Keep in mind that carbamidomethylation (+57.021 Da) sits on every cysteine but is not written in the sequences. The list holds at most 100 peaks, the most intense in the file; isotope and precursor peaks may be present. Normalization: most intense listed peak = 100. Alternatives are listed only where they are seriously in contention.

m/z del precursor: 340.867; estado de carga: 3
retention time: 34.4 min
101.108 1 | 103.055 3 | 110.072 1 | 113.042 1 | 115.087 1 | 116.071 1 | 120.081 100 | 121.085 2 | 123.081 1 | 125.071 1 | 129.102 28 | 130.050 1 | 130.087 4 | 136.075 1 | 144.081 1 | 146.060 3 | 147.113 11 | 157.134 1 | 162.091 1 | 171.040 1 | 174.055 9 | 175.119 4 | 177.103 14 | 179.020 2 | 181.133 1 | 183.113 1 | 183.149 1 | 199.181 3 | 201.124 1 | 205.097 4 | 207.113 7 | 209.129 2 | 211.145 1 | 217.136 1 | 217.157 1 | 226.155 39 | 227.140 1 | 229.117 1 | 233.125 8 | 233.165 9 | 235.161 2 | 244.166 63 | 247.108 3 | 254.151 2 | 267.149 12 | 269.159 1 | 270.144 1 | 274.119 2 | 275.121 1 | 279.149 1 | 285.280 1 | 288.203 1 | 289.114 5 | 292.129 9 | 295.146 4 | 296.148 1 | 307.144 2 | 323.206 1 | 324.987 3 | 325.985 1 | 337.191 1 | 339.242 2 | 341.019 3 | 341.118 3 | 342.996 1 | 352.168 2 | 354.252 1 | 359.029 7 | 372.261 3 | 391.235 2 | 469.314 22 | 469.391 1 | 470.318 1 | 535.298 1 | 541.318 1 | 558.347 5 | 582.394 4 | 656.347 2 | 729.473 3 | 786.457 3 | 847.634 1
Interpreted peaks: {"147.11": "y(1)", "244.17": "y(2)", "372.26": "y(3)", "469.31": "y(4)", "235.16": "y(4)²⁺", "582.39": "y(5)", "729.47": "y(6)", "292.13": "b(3)", "129.10": "y(1)-H2O", "130.09": "y(1)-NH3", "226.16": "y(2)-H2O", "227.14": "y(2)-NH3", "354.25": "y(3)-H2O", "274.12": "b(3)-H2O", "177.10": "internal GF-CO", "183.15": "internal IP-CO", "205.10": "internal GF", "211.15": "internal IP", "267.15": "internal FF-CO", "295.15": "internal FF", "323.21": "internal PKP", "339.24": "internal IPK", "352.17": "internal GFF", "101.11": "Imm-K", "120.08": "Imm-F", "121.09": "Imm-F+i", "275.12": "b(3)-H2O+i", "296.15": "internal FF+i", "470.32": "y(4)+i"}
ID: SGFFIPKPK
Assignment confidence: confident, 99%
Molecular formula: C51H77N11O11 | Share of listed intensity explained: 75% | Backbone bonds with an ion: 6 of 8 | Species: Mus musculus

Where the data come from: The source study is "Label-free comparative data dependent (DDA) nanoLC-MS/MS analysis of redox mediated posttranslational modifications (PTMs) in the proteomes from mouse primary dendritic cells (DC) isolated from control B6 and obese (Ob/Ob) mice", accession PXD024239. The biological source of the sample is Mus musculus. The study asks whether obesity and type 2 diabetes-like metabolic conditions increase glycation, glycoxidation and carbonylation of proteins in antigen presenting cells. Dendritic cells were isolated from leptin-deficient Ob/Ob mice and age-matched C57BL/6 controls in biological triplicates, and label-free bottom-up proteomics mapped redox-mediated post-translational modifications. The proteins underwent trypsin digestion. Run on Q Exactive HF.